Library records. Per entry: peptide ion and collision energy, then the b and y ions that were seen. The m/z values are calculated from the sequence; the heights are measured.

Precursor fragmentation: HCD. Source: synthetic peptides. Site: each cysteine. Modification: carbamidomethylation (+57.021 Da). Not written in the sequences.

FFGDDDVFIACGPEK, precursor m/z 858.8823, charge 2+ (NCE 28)
> [147.11,291] (y1)
> [295.14,430] (b2)
> [352.17,107] (b3)
> [430.23,311] (y4)
> [467.19,152] (b4)
> [590.26,328] (y5)
> [661.30,728] (y6)
> [774.38,519] (y7)
> [921.45,982] (y8)
> [1020.52,316] (y9)
> [1135.55,202] (y10)
> [1250.57,202] (y11)
> [1422.62,999] (y13)

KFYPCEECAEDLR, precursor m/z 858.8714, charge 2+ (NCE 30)
> [175.12,143] (y1)
> [276.17,133] (b2)
> [288.20,821] (y2)
> [403.23,74] (y3)
> [439.23,420] (b3)
> [591.23,41] (y9^2+)
> [639.76,501] (y10^2+)
> [721.29,421] (y11^2+)
> [763.34,94] (y6)
> [892.38,109] (y7)
> [1021.43,105] (y8)
> [1181.46,167] (y9)
> [1278.51,999] (y10)
> [1429.54,119] (b11)
> [1441.57,125] (y11)
> [1588.64,50] (y12)

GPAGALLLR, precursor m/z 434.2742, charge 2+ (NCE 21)
> [155.08,585] (b2)
> [175.12,95] (y1)
> [226.12,447] (b3)
> [283.14,138] (b4)
> [288.20,120] (y2)
> [354.18,282] (b5)
> [401.29,288] (y3)
> [467.26,119] (b6)
> [514.37,566] (y4)
> [585.41,285] (y5)
> [642.43,999] (y6)
> [713.47,955] (y7)

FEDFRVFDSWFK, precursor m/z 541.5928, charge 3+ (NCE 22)
> [147.11,14] (y1)
> [277.12,214] (b2)
> [294.18,10] (y2)
> [348.16,12] (b5^2+)
> [392.15,51] (b3)
> [397.70,14] (b6^2+)
> [415.20,7] (y6^2+)
> [471.23,9] (b7^2+)
> [480.26,4] (y3)
> [528.74,18] (b8^2+)
> [542.78,14] (y8^2+)
> [567.29,42] (y4)
> [572.26,2] (b9^2+)
> [616.32,185] (y9^2+)
> [673.83,999] (y10^2+)
> [682.32,28] (y5)
> [695.31,5] (b5)
> [738.35,406] (y11^2+)
> [794.38,12] (b6)
> [829.39,14] (y6)
> [928.46,3] (y7)
> [941.45,2] (b7)
> [1143.51,2] (b9)
> [1329.59,5] (b10)

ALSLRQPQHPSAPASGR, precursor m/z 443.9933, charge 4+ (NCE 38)
> [175.12,238] (y1)
> [185.13,144] (b2)
> [232.14,79] (y2)
> [244.13,193] (y5^2+)
> [272.16,24] (b3)
> [279.65,18] (y6^2+)
> [319.17,350] (y3)
> [371.70,142] (y8^2+)
> [390.21,379] (y4)
> [440.23,27] (y9^2+)
> [487.26,855] (y5)
> [516.29,112] (b9^2+)
> [530.28,35] (y15^3+)
> [541.35,19] (b5)
> [552.78,25] (y11^2+)
> [558.30,353] (y6)
> [564.82,16] (b10^2+)
> [567.98,13] (y16^3+)
> [608.33,85] (b11^2+)
> [643.85,23] (b12^2+)
> [645.33,640] (y7)
> [669.40,52] (b6)
> [692.38,18] (b13^2+)
> [694.86,15] (y13^2+)
> [742.38,999] (y8)
> [879.44,40] (y9)
> [894.52,165] (b8)
> [1031.57,80] (b9)
> [1104.55,15] (y11)

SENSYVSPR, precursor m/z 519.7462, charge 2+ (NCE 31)
> [175.12,178] (y1)
> [217.08,832] (b2)
> [272.17,193] (y2)
> [331.12,157] (b3)
> [359.20,712] (y3)
> [411.71,170] (y7^2+)
> [418.16,126] (b4)
> [458.27,783] (y4)
> [621.34,678] (y5)
> [708.37,538] (y6)
> [822.41,999] (y7)

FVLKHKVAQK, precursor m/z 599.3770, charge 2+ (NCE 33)
> [147.11,220] (y1)
> [247.14,801] (b2)
> [275.17,96] (y2)
> [346.21,268] (y3)
> [355.72,104] (y6^2+)
> [419.77,93] (y7^2+)
> [445.28,297] (y4)
> [476.31,634] (y8^2+)
> [525.84,227] (y9^2+)
> [526.32,238] (b9^2+)
> [573.37,286] (y5)
> [710.43,999] (y6)
> [753.48,125] (b6)
> [838.53,513] (y7)
> [852.55,118] (b7)
> [923.58,130] (b8)
> [951.61,579] (y8)
> [1051.64,142] (b9)

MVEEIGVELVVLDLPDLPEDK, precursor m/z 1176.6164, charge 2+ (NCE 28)
> [231.12,50] (b2)
> [262.14,50] (y2)
> [360.16,53] (b3)
> [488.24,823] (y4)
> [489.20,352] (b4)
> [601.32,176] (y5)
> [602.29,78] (b5)
> [659.31,96] (b6)
> [758.38,203] (b7)
> [813.40,999] (y7)
> [887.42,330] (b8)
> [926.48,400] (y8)
> [1000.50,417] (b9)
> [1041.51,624] (y9)
> [1099.57,384] (b10)
> [1154.59,670] (y10)
> [1198.64,246] (b11)
> [1253.66,774] (y11)
> [1352.73,402] (y12)
> [1594.86,202] (y14)
> [1751.91,78] (b16)

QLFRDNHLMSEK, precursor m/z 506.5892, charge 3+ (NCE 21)
> [147.11,309] (y1)
> [242.15,134] (b2)
> [363.19,55] (y3)
> [372.69,137] (y6^2+)
> [429.71,999] (y7^2+)
> [456.23,378] (b7^2+)
> [494.23,541] (y4)
> [512.77,321] (b8^2+)
> [565.27,53] (y9^2+)
> [578.29,152] (b9^2+)
> [607.31,356] (y5)
> [621.81,111] (b10^2+)
> [638.81,840] (y10^2+)
> [660.35,493] (b5)
> [686.33,452] (b11^2+)
> [744.37,80] (y6)
> [774.39,34] (b6)

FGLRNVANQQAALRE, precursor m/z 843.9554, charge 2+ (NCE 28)
> [148.06,159] (y1)
> [304.16,107] (y2)
> [417.25,121] (y3)
> [474.28,270] (b4)
> [488.28,99] (y4)
> [559.32,72] (y5)
> [564.80,89] (b10^2+)
> [588.33,75] (b5)
> [600.32,140] (b11^2+)
> [635.84,253] (b12^2+)
> [685.37,87] (y12^2+)
> [687.38,138] (y6)
> [687.39,138] (b6)
> [692.38,53] (b13^2+)
> [758.43,87] (b7)
> [770.42,999] (y14^2+)
> [770.43,999] (b14^2+)
> [815.44,218] (y7)
> [872.47,132] (b8)
> [929.48,173] (y8)
> [1000.52,363] (y9)
> [1000.53,363] (b9)
> [1099.59,118] (y10)
> [1128.59,63] (b10)
> [1199.63,147] (b11)
> [1213.63,291] (y11)
> [1270.67,62] (b12)
> [1383.75,77] (b13)

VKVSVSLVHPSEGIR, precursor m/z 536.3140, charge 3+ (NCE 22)
> [175.12,7] (y1)
> [228.17,207] (b2)
> [257.17,3] (b5^2+)
> [327.24,64] (b3)
> [329.68,46] (y6^2+)
> [345.22,6] (y3)
> [398.21,42] (y7^2+)
> [414.27,9] (b4)
> [447.74,9] (y8^2+)
> [475.30,77] (b9^2+)
> [504.29,12] (y9^2+)
> [513.34,13] (b5)
> [547.80,85] (y10^2+)
> [561.30,5] (y5)
> [567.34,8] (b11^2+)
> [597.34,55] (y11^2+)
> [600.37,3] (b6)
> [631.86,8] (b12^2+)
> [640.85,364] (y12^2+)
> [658.35,136] (y6)
> [690.39,999] (y13^2+)
> [713.46,10] (b7)
> [716.91,3] (b14^2+)
> [754.43,24] (y14^2+)
> [795.41,46] (y7)
> [812.52,20] (b8)
> [894.48,12] (y8)
> [949.58,12] (b9)
> [1007.56,3] (y9)
> [1094.60,6] (y10)

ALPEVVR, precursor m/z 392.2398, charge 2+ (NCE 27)
> [175.12,25] (y1)
> [185.13,72] (b2)
> [274.19,16] (y2)
> [282.18,1] (b3)
> [300.18,999] (y5^2+)
> [356.72,5] (y6^2+)
> [373.26,132] (y3)
> [502.30,145] (y4)
> [510.29,1] (b5)
> [599.35,435] (y5)
> [712.44,1] (y6)

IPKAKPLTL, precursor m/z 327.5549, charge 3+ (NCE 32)
> [132.10,999] (y1)
> [211.14,445] (b2)
> [233.15,481] (y2)
> [269.69,21] (b5^2+)
> [318.22,250] (b6^2+)
> [339.24,133] (b3)
> [346.23,139] (y3)
> [385.76,41] (y7^2+)
> [410.28,135] (b4)
> [425.28,650] (b8^2+)
> [434.29,92] (y8^2+)
> [443.29,491] (y4)
> [538.37,224] (b5)
> [571.38,127] (y5)
> [635.42,494] (b6)
> [642.42,186] (y6)
> [770.51,197] (y7)